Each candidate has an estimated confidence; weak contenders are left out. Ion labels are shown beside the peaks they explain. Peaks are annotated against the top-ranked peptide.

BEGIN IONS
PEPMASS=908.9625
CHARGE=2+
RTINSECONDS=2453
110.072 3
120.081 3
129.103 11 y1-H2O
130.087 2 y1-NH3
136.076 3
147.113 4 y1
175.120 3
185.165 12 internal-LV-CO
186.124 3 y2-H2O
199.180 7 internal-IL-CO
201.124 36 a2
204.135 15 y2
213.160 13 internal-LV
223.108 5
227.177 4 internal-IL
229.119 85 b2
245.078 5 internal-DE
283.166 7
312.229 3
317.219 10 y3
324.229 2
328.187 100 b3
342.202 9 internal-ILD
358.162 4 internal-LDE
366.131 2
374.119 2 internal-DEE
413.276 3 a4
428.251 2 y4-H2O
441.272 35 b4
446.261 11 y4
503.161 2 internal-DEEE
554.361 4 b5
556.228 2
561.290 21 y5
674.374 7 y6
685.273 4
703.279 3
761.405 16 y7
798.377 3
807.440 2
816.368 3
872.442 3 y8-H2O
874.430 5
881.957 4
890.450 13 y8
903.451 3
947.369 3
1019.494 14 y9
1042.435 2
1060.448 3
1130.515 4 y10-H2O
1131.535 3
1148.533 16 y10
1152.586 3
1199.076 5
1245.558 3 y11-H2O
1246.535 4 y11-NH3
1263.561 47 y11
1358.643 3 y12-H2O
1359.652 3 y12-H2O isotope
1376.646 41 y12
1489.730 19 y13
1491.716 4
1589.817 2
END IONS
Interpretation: DLVILDEEESIDELGK
Confidence: 0.99
Close rivals: none in contention
Elemental formula: C78H129N17O32 | Error: +6.3 ppm | Share of listed intensity explained: 87% | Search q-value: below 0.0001 | Protein match: CBS domain Related protein (MMP0420, Q6M051) | Residues: 61-76 | Order not shown by the fragments: D1-L2

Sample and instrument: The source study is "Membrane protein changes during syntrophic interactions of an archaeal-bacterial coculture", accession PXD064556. The study's record names Nitratidesulfovibrio vulgaris str. Hildenborough and Methanococcus maripaludis S2. Conditions of this sample: treatment: monoculture; material: whole cells; medium: CCMA medium, anaerobic, 37 °C; time: stationary phase. Digestion: trypsin. The peptide ions were fragmented by HCD; the mass spectrometer was Orbitrap Exploris 480.